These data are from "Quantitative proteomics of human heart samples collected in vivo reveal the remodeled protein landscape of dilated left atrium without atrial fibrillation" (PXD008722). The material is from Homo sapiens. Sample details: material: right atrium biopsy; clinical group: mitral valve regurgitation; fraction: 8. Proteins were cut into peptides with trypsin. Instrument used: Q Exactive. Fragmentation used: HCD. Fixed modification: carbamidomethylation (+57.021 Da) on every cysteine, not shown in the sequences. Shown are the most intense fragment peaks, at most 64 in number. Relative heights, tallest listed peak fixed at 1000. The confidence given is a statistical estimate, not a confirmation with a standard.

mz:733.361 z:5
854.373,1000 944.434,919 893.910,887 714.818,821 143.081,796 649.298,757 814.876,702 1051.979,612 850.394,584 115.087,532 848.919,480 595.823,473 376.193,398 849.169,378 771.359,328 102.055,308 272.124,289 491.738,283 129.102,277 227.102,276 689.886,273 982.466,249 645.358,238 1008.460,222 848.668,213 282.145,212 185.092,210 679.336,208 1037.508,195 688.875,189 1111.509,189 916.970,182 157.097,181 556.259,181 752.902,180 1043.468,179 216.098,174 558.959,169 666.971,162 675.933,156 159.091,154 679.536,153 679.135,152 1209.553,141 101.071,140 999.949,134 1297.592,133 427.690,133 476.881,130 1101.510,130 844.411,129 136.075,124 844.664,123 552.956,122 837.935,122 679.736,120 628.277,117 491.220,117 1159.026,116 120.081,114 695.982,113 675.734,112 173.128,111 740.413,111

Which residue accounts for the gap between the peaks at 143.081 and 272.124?
Gap 129.043: glutamate (E), residue mass 129.043.

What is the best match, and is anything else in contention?
AAEPPSPPGKVTLTDVSQTSASLMWEKPEHDGGSR
Posterior probability: 99%

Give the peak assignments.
{"101.07": "imm Q", "102.06": "imm E", "115.09": "a2", "143.08": "b2", "157.10": "internal PS-28", "159.09": "imm W", "185.09": "internal PS", "216.10": "internal SQ", "227.10": "internal EP", "272.12": "b3", "282.15": "internal PPS", "376.19": "y4", "427.69": "y8^2+", "476.88": "y12^3+", "491.22": "y5", "491.74": "y9^2+", "556.26": "y10^2+", "628.28": "y6", "649.30": "y11^2+", "679.14": "y32^5+", "679.34": "y32^5+ isotope", "679.54": "y32^5+ 2nd isotope", "679.74": "y32^5+ 3rd isotope", "714.82": "y12^2+", "771.36": "y13^2+", "814.88": "y14^2+", "850.39": "y15^2+", "854.37": "y8", "893.91": "y16^2+", "944.43": "y17^2+", "982.47": "y9", "999.95": "y18-17^2+", "1008.46": "y18^2+", "1037.51": "y29^3+", "1043.47": "y19-17^2+", "1051.98": "y19^2+", "1101.51": "y20^2+", "1111.51": "y10", "1159.03": "y21^2+", "1209.55": "y22^2+", "1297.59": "y11"}